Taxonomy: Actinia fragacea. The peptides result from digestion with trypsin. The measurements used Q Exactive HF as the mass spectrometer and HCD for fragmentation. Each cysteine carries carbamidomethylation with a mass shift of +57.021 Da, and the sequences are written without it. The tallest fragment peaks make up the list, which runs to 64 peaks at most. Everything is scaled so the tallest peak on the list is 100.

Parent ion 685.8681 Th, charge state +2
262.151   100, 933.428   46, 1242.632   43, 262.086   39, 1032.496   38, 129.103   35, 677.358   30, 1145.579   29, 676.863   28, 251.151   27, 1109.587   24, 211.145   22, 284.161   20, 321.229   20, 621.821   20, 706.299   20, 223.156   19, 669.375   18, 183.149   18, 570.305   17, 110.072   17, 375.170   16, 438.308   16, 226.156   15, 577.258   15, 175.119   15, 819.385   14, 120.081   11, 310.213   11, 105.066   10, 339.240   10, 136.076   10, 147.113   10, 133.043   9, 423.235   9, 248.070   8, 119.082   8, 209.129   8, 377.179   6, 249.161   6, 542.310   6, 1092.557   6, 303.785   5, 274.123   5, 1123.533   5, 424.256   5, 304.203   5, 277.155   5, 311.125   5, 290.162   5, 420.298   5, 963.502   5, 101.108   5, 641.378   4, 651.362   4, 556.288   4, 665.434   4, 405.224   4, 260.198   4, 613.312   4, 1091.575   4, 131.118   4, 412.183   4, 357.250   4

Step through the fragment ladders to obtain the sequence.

Precursor (2+) at m/z 685.8681: neutral mass 1369.722 Da.

y ladder (C-terminus first), start = water + proton (19.018):
y1 175.119: +156.101 = R
y2 262.151: +87.032 = S
y3 377.179: +115.028 = D
y5 577.258: +200.079 = maybe A + E; order not shown
y6 706.299: +129.041 = E
y7 819.385: +113.086 = L/I
y8 933.428: +114.043 = N
y9 1032.496: +99.068 = V
y10 1145.579: +113.083 = L/I
y11 1242.632: +97.053 = P
Going from the last y ion to the whole peptide (MH+): 128.10 = K

b series | from N-terminus | start H+ (1.007):
b2 226.156: +225.149 = maybe K + P; order not shown
b3 339.240: +113.084 = L/I
b4 438.308: +99.068 = V
b6 665.434: +227.126 = maybe A + R, or L/I + N, or Q + V; order not shown
b? 1109.587: +444.153 = a gap, left open
Subtracting water and the last b ion from MH+: 243.13 = maybe D + K, or R + S; order not shown

Putting the steps together: KPLVNLE[200.079]DSR. This is not a full sequence. L = Leu or Ile.

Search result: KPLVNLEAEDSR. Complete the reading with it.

AE weighs 200.080, for the gap of 200.079.
Total: 1369.720 Da calculated, 1369.722 Da from the precursor.

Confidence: 0.99
Interpreted peaks: 101.108 = a1, 175.119 = y1, 183.149 = internal PL-CO, 209.129 = b2-NH3, 211.145 = internal PL, 226.156 = b2, 262.151 = y2, 310.213 = internal PLV, 321.229 = b3-H2O, 339.240 = b3, 377.179 = y3, 420.298 = b4-H2O, 424.256 = b8-H2O++, 438.308 = b4, 577.258 = y5, 613.312 = y11-NH3++, 621.821 = y11++, 665.434 = b6, 676.863 = parent-H2O++, 677.358 = parent-NH3++, 706.299 = y6, 819.385 = y7, 933.428 = y8, 1032.496 = y9, 1091.575 = b10-H2O, 1092.557 = b10-NH3, 1109.587 = b10, 1145.579 = y10, 1242.632 = y11